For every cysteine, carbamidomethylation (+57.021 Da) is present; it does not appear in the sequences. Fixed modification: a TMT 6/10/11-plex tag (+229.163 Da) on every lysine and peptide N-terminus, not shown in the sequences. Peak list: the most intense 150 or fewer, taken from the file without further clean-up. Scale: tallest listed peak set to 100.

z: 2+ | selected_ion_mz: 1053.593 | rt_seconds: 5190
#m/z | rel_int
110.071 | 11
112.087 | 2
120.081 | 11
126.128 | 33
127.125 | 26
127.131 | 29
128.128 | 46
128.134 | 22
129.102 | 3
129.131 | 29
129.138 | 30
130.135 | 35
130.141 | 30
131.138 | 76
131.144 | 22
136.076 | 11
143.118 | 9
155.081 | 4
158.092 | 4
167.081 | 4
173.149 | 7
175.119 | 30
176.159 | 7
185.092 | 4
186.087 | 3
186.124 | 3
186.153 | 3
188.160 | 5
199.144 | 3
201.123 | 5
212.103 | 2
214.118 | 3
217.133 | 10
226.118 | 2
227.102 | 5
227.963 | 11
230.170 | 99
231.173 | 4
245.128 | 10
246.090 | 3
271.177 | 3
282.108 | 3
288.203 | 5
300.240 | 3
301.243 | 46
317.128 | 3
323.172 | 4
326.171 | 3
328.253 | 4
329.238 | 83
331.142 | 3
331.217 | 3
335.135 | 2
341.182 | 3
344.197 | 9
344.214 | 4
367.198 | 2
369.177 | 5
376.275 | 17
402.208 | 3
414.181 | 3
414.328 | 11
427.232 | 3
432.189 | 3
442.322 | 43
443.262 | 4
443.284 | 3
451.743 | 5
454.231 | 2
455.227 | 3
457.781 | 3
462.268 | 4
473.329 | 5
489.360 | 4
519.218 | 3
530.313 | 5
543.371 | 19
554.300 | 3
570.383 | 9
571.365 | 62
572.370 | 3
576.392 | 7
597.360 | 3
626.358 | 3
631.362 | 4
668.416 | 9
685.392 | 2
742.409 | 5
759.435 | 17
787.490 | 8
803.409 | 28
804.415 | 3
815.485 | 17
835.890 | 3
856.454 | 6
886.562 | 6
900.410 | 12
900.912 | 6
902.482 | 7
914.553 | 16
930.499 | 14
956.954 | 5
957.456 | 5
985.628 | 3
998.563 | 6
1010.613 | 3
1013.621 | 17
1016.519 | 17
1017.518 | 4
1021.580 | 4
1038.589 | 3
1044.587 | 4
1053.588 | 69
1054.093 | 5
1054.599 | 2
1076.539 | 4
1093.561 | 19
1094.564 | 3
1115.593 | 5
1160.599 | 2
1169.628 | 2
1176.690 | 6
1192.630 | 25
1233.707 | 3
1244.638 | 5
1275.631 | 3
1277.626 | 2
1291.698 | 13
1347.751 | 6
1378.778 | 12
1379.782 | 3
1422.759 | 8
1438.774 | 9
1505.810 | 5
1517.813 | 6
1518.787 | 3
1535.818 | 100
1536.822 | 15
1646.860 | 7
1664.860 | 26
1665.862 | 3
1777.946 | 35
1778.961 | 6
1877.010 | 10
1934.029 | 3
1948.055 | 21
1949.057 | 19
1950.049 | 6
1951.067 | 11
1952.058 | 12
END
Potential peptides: {"VIEPFVVYGNPSLSSIR": "99%"}
Chemical formula: C95[13C]4H157N22[15N]O27 | Monoisotopic mass: 2105.1724 Da | Matched intensity: 76% | Bonds covered: 13 of 16 | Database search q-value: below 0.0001 | Measured neutral mass: 2105.171 Da
Annotated peaks: immonium R-NH3 112.087; immonium F 120.081; reporter ion 126.128; reporter ion 127.125; reporter ion 127.131; reporter ion 128.128; reporter ion 128.134; reporter ion 129.131; reporter ion 129.138; reporter ion 130.135; reporter ion 130.141; reporter ion 131.138; reporter ion 131.144; immonium Y 136.076; y1-NH3 158.092; internal PS-H2O 167.081; y1 175.119; internal PS 185.092; internal VV 199.144; internal SL 201.123; internal NP 212.103; internal PF-CO 217.133; internal EP 227.102; cleaved tag 230.170; cleaved tag M+1 231.173; internal PF 245.128; y2-NH3 271.177; y2 288.203; a1 301.243; b1 329.238; internal YGN 335.135; internal PFV 344.197; a2 414.328; internal YGNP 432.189; b2 442.322; internal PFVV 443.262; y4 462.268; a3 543.371; b3 571.365; b3 M+1 572.370; b4 668.416; y7-NH3 742.409; y7 759.435; a5 787.490; b5 815.485; y8-NH3 856.454; a6 886.562; b6 914.553; y9 930.499; a7 985.628; b7 1013.621; precursor-H2O++ 1044.587; precursor++ 1053.588; precursor++ M+1 1054.093; precursor++ M+2 1054.599; y10-NH3 1076.539; y10 1093.561; y10 M+1 1094.564; b8 1176.690; y11 1192.630; b9 1233.707; y12 1291.698; b10 1347.751; y13 1438.774; y14-H2O 1517.813; y14-NH3 1518.787; y14 1535.818; y14 M+1 1536.822; y15-H2O 1646.860; y15 1664.860; y15 M+1 1665.862; y16 1777.946; y16 M+1 1778.961

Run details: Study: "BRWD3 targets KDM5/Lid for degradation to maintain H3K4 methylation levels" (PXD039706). The sample material stems from Drosophila melanogaster. The sample: material: embryos; time: 18-24 h after egg laying; extract: anti-HA immunoprecipitation; mixed conditions: BRWD3-HA IP and Oregon-R control IP, 3 replicates each. For digestion, trypsin was used. Measured on Orbitrap Fusion (HCD).